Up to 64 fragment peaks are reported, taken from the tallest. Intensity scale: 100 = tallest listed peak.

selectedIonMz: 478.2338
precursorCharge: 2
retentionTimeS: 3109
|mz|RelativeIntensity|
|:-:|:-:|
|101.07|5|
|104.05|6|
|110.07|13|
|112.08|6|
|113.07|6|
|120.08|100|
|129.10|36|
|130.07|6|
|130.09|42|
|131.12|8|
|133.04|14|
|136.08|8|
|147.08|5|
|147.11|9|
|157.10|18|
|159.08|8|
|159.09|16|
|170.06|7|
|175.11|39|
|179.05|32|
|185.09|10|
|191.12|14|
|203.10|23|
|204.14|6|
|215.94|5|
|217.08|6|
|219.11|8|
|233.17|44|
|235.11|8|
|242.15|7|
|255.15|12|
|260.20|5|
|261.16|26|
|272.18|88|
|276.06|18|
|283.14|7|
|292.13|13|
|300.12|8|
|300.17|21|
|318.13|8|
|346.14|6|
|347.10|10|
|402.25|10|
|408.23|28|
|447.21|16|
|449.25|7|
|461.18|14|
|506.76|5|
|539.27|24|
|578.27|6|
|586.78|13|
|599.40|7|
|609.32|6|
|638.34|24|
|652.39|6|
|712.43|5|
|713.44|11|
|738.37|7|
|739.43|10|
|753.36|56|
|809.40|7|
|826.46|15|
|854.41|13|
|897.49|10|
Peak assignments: 147.11: y_1 +K, 204.14: y_2 +G, 261.16: y_3 +G, 408.23: y_4 +F, 539.27: y_5 +M, 638.34: y_6 +V, 753.36: y_7 +D, 854.41: y_8 +T, 203.10: b_2 +TT, 318.13: b_3 +D, 129.10: y_1-H2O, 130.09: y_1-NH3, 185.09: b_2-H2O, 300.12: b_3-H2O, 175.11: a_2, 217.08: int TD, 346.14: int DVM, 104.05: imm(M), 120.08: imm(F)
First choice: TTDVMFGGK (99%)
Mods: none
Chemical formula: C41H66N10O14S
Calculated monoisotopic mass: 954.4481 Da
Mass error: +5.2 ppm
Bonds covered: 8 of 8
Neutral mass: 954.453 Da
Order not shown by the fragments: none
Likely co-fragmented peptide: FIC[Carbamidomethyl]DASSLHQVR/3 at m/z 478.24, with 402.25: y_3, 652.39: y_5, 739.43: y_6, 826.46: y_7, 897.49: y_8

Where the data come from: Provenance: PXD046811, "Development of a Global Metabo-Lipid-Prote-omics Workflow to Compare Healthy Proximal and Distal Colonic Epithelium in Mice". Biological source: Mus musculus. Sample conditions: genotype: wild type; health: healthy. The protease here was trypsin. Recorded with HCD fragmentation (instrument: Q Exactive HF-X).